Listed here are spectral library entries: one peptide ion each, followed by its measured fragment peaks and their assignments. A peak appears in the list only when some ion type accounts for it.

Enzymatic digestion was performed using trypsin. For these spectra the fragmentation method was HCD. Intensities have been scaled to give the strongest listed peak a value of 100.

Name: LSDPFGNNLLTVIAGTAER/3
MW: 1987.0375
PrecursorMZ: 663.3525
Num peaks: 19
120.081 98 immonium F
173.129 30 a2
175.120 46 y1
183.114 12 b2-18
197.129 25 internal LT-18
201.124 24 b2
215.140 20 internal LT
228.135 13 internal NL
242.151 12 internal IAG
533.270 89 y5
604.307 100 y6
717.392 72 y7
816.464 29 y8
828.357 16 b8-17
845.380 29 b8
917.509 47 y9
958.470 24 b9
1030.594 13 y10
1154.585 15 b11-18
ID confidence: 0.99